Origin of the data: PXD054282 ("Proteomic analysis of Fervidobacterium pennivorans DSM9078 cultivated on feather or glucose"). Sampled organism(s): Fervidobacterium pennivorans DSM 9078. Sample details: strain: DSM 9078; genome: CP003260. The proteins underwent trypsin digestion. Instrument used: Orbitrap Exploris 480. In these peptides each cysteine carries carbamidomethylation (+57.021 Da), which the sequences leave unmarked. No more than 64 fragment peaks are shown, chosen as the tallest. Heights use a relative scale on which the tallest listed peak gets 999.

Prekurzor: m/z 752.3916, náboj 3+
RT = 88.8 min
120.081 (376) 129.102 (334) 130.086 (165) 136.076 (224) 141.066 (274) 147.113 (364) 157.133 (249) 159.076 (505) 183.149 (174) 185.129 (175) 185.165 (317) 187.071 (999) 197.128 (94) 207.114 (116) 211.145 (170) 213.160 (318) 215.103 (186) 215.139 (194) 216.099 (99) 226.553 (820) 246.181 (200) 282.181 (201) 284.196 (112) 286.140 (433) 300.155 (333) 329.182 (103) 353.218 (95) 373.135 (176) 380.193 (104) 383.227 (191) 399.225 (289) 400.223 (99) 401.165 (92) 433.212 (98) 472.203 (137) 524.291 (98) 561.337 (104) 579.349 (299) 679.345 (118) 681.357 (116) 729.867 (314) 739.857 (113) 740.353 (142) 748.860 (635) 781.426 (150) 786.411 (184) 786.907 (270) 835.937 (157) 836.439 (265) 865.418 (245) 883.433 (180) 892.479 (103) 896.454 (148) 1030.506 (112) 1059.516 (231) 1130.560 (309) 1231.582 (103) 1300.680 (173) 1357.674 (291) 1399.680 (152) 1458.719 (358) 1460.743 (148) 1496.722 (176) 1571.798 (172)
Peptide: GEVDAIVLTGGLAYDKEFMVK - 99%
Modified residues: none; Elemental formula: C102H163N23O32S; Monoisotopic mass: 2254.1555 Da; Precursor error: -1.1 ppm; Matched intensity: 64%; Bond coverage: 15 of 20; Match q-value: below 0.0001; From protein: Probable butyrate kinase (buk, H9UAE4); Protein positions: 293-313; Protein's organism: Fervidobacterium pennivorans; Measured neutral mass: 2254.153 Da
Interpreted peaks: immonium F (120.081), y1-H2O (129.102), y1-NH3 (130.086), immonium Y (136.076), y1 (147.113), int(AI-CO) (157.133), a2 (159.076), int(AI) (185.129), int(IV-CO) (185.165), b2 (187.071), int(LT-H2O) (197.128), int(IV) (213.160), int(VD) (215.103), int(LT) (215.139), int(TGG) (216.099), y2 (246.181), int(AIV) (284.196), b3 (286.140), int(DAI) (300.155), int(LTGG) (329.182), int(VDAI) (399.225), b4 (401.165), b5 (472.203), y4 (524.291), y12^2 (679.345), y13^2 (729.867), y6 (781.426), y14^2 (786.411), y14^2 isotope (786.907), y15^2 (835.937), y15^2 isotope (836.439), y16^2 (892.479), y7 (896.454), y8 (1059.516), y9 (1130.560), y12 (1357.674), y13 (1458.719), y14 (1571.798)